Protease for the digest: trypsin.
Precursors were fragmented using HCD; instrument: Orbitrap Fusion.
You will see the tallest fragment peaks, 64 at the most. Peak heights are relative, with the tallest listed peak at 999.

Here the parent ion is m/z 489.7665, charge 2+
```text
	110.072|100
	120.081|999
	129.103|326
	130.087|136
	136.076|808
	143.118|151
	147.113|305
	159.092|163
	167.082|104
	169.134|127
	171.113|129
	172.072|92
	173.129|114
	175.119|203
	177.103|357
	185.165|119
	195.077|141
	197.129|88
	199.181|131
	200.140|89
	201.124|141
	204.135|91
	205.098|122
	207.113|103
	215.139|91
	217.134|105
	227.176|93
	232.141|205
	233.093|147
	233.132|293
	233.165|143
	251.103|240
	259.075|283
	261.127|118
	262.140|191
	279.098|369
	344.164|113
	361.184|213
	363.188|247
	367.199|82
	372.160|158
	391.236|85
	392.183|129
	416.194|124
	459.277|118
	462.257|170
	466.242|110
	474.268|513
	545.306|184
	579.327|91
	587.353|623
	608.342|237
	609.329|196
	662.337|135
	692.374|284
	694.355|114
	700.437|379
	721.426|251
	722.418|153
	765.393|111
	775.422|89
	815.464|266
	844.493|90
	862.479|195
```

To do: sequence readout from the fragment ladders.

The precursor's neutral mass is 977.518 Da, given m/z 489.7665 and charge 2+.

Beginning at water plus a proton (19.018), read the y ions from the C-terminus:
y1 175.119: +156.101 = R
y2 232.141: +57.022 = G
y3 361.184: +129.043 = E
y4 474.268: +113.084 = L/I
y5 587.353: +113.085 = L/I
y6 700.437: +113.084 = L/I
y7 815.464: +115.027 = D
The gap from the last y ion to the whole peptide (MH+) is 163.06, which corresponds to Y

For the b series, read from the N-terminus and start from a proton (1.007):
b2 279.098: +278.091 = tentatively D + Y, or F + M, or M + M(+15.99), order unknown
b3 392.183: +113.085 = L/I

Matched peptide: YDILLEGR. Calculated mass: 977.518 Da. The ladders do not distinguish L from I.

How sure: firm
Fragment matches: 175.12 y1; 232.14 y2; 361.18 y3; 474.27 y4; 587.35 y5; 700.44 y6; 815.46 y7; 279.10 b2; 392.18 b3; 251.10 a2; 136.08 imm(Y)